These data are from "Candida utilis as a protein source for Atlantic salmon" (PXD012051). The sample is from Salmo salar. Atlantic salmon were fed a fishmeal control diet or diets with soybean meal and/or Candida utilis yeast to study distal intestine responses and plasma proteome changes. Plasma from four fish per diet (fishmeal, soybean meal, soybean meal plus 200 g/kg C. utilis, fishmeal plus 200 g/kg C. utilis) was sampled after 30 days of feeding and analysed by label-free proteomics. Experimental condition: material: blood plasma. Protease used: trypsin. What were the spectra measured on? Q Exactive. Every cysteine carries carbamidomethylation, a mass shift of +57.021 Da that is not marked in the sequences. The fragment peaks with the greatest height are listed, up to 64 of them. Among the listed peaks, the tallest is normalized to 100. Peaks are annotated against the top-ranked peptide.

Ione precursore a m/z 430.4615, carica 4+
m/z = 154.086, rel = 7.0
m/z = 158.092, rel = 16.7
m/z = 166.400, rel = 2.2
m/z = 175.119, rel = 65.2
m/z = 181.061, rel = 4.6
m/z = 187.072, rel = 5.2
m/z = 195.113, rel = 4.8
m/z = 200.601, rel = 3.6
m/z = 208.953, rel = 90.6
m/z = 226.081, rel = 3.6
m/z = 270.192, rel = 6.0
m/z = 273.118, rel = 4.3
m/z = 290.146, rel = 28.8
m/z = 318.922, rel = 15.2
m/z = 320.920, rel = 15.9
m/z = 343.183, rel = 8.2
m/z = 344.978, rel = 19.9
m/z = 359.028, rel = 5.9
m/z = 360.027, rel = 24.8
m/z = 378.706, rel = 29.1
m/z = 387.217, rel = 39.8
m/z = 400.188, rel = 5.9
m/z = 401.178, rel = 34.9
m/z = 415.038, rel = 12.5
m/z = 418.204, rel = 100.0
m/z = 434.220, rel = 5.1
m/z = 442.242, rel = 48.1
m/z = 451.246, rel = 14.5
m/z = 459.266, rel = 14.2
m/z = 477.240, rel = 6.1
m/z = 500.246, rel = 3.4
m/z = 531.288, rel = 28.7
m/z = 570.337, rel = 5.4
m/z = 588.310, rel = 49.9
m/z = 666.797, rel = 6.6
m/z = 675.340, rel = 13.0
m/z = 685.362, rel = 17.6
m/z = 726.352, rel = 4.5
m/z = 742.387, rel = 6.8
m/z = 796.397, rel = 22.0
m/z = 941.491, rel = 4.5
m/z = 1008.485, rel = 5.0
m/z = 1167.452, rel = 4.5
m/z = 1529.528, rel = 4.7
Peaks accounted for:
| m/z | ion |
|---|---|
| 175.119 | y1 +R |
| 290.146 | y2 +D |
| 418.204 | y3 +Q |
| 531.288 | y4 +L |
| 588.310 | y5 +G |
| 675.340 | y6 +S |
| 270.192 | b2 +RL |
| 442.242 | b4 +GD |
| 570.337 | b5 +K |
| 685.362 | b6 +D |
| 343.183 | b6++ |
| 378.706 | b7++ +A |
| 158.092 | y1-NH3 |
| 273.118 | y2-NH3 |
| 400.188 | y3-H2O |
| 401.178 | y3-NH3 |
| 200.601 | y3-H2O++ |
| 434.220 | b8-NH3++ |
| 187.072 | int. DA |
First choice: RLGDKDAQCSGLQDR (99%)
Modified residues: only the fixed ones
Calculated monoisotopic mass: 1717.8166 Da
Precursor mass error: +0.2 ppm
Backbone bonds with an ion: 11 of 14
Observed mass: 1717.817 Da